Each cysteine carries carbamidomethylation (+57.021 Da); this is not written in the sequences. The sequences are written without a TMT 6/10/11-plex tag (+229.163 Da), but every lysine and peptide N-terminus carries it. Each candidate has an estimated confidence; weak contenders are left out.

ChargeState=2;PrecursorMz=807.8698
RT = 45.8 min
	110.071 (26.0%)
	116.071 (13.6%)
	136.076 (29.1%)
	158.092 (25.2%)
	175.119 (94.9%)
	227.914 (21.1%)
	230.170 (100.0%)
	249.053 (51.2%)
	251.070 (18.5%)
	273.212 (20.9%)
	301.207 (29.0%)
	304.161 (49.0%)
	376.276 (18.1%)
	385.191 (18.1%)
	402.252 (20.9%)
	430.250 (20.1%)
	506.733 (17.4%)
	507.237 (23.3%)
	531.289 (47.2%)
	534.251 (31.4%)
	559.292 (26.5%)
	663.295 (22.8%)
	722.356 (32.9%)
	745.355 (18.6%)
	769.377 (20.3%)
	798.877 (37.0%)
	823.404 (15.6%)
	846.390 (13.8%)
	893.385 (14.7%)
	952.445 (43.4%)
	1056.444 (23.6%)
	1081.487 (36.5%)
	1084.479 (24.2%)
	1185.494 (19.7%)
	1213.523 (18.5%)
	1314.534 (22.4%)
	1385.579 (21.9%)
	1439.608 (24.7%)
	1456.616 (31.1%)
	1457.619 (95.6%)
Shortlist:
1) AEEYTEETEER: high, 99%
Mods: only the fixed ones | Elemental formula: C64[13C]4H104N15[15N]O29 | Theoretical neutral mass: 1613.7260 Da | Precursor mass error: -0.6 ppm | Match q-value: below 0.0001 | Source protein: Thyroid hormone receptor-associated protein 3 (THRAP3, Q9Y2W1) | Location: 792-802 | Organism: Homo sapiens | Order not fixed by the main ion series: T8-E9
Peak labels: y1 175.12 | y2 304.16 | y4 534.25 | y5 663.30 | y7 893.39 | y8 1056.44 | y9 1185.49 | y10 1314.53 | b1 301.21 | b2 430.25 | b3 559.29 | b4 722.36 | b5 823.40 | b6 952.45 | b7 1081.49 | y1-NH3 158.09 | a1 273.21 | a2 402.25 | immonium Y 136.08 | whole tag 230.17

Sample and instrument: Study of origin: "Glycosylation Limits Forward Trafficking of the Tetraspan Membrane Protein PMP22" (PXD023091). Material from Homo sapiens was analysed. Digested with trypsin. Peptides were fragmented with HCD.